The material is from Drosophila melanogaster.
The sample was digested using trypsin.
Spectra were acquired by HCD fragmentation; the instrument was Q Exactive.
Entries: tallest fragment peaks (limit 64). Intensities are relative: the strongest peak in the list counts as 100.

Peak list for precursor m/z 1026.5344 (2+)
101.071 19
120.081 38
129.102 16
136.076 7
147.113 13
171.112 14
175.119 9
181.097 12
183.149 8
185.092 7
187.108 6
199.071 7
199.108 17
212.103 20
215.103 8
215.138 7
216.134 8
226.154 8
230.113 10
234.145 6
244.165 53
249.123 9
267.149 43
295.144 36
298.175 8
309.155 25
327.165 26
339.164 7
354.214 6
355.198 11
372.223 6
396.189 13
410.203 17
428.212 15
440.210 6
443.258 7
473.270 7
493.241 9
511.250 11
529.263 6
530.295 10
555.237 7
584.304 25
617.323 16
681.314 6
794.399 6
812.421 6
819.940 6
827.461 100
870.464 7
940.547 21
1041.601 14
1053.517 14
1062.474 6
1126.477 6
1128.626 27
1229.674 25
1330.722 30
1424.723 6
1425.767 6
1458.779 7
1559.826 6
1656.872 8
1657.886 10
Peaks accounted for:
y1 +K	147.113
y2 +P	244.165
y3 +Q	372.223
y4 +A	443.258
y5 +S	530.295
y6 +S	617.323
y8 +PL	827.461
y9 +L	940.547
y10 +T	1041.601
y11 +S	1128.626
y12 +T	1229.674
y13 +T	1330.722
y14 +Q	1458.779
y15 +T	1559.826
y16 +P	1656.872
b2 +FF	295.144
b3 +T	396.189
b4 +P	493.241
y1-H2O	129.102
y2-H2O	226.154
y3-H2O	354.214
y3-NH3	355.198
y16-H2O^2	819.940
y17-H2O^2	870.464
a2	267.149
internal-TP-CO	171.112
internal-TP-H2O	181.097
internal-TP	199.108
internal-TQ-H2O	212.103
internal-TL	215.138
internal-TQ	230.113
internal-FT	249.123
internal-PLS	298.175
internal-PTQ-H2O	309.155
internal-PTQ	327.165
internal-TPTQ	428.212
internal-PTQTT	529.263
internal-PLSSAQ	584.304
imm. Q	101.071
imm. F	120.081
y16 iso1	1657.886
Call: FFTPTQTTSTLPLSSAQPK - very strong
Theoretical neutral mass: 2051.0575 Da
Precursor mass error: -1.6 ppm
Intensity explained: 81%
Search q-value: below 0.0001